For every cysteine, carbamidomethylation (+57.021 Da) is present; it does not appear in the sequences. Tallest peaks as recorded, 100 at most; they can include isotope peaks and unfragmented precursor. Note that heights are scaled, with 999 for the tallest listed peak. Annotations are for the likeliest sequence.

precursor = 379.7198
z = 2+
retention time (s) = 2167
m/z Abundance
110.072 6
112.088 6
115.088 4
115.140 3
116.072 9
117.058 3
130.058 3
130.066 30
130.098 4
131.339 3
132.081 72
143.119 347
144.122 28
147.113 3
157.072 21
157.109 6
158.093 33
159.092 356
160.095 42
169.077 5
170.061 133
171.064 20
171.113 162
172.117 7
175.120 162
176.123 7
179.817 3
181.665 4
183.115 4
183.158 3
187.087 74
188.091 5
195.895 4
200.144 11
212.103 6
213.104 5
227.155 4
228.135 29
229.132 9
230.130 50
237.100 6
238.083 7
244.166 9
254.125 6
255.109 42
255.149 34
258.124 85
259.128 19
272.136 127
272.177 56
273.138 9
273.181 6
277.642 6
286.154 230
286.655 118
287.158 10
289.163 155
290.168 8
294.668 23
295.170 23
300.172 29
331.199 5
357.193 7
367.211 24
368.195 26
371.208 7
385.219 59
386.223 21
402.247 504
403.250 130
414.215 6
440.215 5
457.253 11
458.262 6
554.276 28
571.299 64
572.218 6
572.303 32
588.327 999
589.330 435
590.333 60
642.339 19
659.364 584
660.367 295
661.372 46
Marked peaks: R-17 immonium at 112.088, a2 at 143.119, a2 iso1 at 144.122, y1-18 at 157.109, y1-17 at 158.093, W immonium at 159.092, W immonium iso1 at 160.095, b2 at 171.113, b2 iso1 at 172.117, y1 at 175.120, y1 iso1 at 176.123, int. LN at 228.135, int. AW-28 at 230.130, int. AW at 258.124, int. AW iso1 at 259.128, y2-17 at 272.136, int. WL-28 at 272.177, y2-17 iso1 at 273.138, int. WL-28 iso1 at 273.181, y4-17^2 at 286.154, y4-17^2 iso1 at 286.655, y4-17^2 iso2 at 287.158, y2 at 289.163, y2 iso1 at 290.168, y4^2 at 294.668, int. WL at 300.172, b3 at 357.193, precursor-17^2 at 371.208, y3-17 at 385.219, y3-17 iso1 at 386.223, y3 at 402.247, y3 iso1 at 403.250, int. WLN at 414.215, y4-17 at 571.299, y4-17 iso1 at 572.303, y4 at 588.327, y4 iso1 at 589.330, y4 iso2 at 590.333, y5-17 at 642.339, y5 at 659.364, y5 iso1 at 660.367, y5 iso2 at 661.372
What it could be:
- VAWLNR [99%]
Calculated mass: 757.4235 Da; Mass error: +2.0 ppm; Observed mass: 757.425 Da

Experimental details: In terms of species, the sample is from Homo sapiens. Digestion: trypsin. The spectra were recorded with HCD fragmentation.